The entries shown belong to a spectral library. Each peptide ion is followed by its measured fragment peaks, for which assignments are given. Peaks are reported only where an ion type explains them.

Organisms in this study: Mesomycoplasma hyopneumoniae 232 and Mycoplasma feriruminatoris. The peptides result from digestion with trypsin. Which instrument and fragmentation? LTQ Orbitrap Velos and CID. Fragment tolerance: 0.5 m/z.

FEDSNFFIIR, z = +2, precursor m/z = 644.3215
1011.54;100 y(8),
548.37;53 y(4),
1012.53;35 y(8) 13C,
695.42;33 y(5),
896.53;25 y(7),
401.27;24 y(3),
249.08;22 a(2),
809.48;22 y(6),
277.07;21 b(2),
288.16;15 y(2),
549.36;13 y(4) 13C,
740.34;11 b(6),
696.42;10 y(5) 13C,
897.63;10 y(7) 13C,
576.25;9 b(5)-NH3,
392.15;9 b(3),
723.32;9 b(6)-NH3,
593.31;8 b(5),
810.53;7 y(6) 13C,
1000.56;7 b(8),
479.25;7 b(4),
1140.67;6 y(9),
402.30;5 y(3) 13C,
983.44;5 b(8)-NH3,
870.36;5 b(7)-NH3,
722.31;5 b(6)-H2O,
887.43;4 b(7),
1113.60;4 b(9),
374.17;4 b(3)-H2O
Probability: 99%

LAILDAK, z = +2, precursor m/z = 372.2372
559.37;100 y(5),
185.10;26 b(2),
446.28;23 y(4),
157.09;17 a(2),
630.40;16 y(6),
218.14;14 y(2),
560.32;13 y(5) 13C,
526.32;12 b(5),
298.18;7 b(3),
333.18;5 y(3),
129.14;3 y(1)-H2O,
631.49;3 y(6) 13C,
201.11;3 y(2)-NH3,
200.11;2 y(2)-H2O,
411.32;2 b(4),
447.24;2 y(4) 13C
Probability: 99%